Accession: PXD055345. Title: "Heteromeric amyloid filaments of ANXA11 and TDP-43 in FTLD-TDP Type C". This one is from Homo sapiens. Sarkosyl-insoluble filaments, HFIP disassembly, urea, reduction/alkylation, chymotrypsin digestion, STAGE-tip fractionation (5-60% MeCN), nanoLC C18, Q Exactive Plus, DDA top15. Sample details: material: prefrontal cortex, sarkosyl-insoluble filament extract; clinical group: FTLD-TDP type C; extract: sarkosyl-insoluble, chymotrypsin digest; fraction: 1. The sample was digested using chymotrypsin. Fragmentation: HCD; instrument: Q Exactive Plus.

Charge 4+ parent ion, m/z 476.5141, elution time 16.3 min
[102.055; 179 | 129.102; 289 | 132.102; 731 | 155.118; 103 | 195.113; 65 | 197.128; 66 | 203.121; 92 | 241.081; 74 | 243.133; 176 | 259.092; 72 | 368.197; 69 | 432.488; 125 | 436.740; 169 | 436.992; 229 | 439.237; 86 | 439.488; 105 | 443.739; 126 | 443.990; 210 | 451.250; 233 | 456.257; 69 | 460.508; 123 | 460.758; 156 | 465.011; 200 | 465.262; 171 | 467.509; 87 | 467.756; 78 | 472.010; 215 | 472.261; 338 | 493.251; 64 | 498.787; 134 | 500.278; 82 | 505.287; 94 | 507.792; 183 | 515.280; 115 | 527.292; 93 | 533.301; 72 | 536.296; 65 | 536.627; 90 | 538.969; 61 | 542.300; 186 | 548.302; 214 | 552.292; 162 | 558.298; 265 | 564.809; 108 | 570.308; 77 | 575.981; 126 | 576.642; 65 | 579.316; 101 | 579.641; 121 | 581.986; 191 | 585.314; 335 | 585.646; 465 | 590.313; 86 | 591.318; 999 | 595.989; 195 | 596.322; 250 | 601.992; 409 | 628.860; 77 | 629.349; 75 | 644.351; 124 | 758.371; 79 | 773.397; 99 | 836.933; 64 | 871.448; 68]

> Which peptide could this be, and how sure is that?
VMRKEEKLNKKEEEL (almost certain, 99%)

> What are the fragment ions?
132.102 y1, 601.992 y14^3, 644.351 b5, 773.397 b6, 451.250 b7^2, 507.792 b8^2, 564.809 b9^2, 628.860 b10^2, 505.287 b12^3, 548.302 b13^3, 591.318 b14^3, 243.133 y2-H2O, 871.448 y7-H2O, 498.787 b8-H2O^2, 203.121 a2, 472.010 prec-H2O^4, 472.261 prec-NH3^4, 241.081 EE-H2O internal, 259.092 EE internal, 500.278 NKKE internal, 515.280 KEEK internal, 102.055 immonium E

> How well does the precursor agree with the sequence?
The calculated m/z comes out at 476.5134, for an error of +1.5 ppm.

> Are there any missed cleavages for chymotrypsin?
After L8; 1 in total.

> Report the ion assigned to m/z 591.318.
Peak at m/z 591.318, assigned b14^3: the first 14 residues (VMRKEEKLNKKEEE), charge 3+.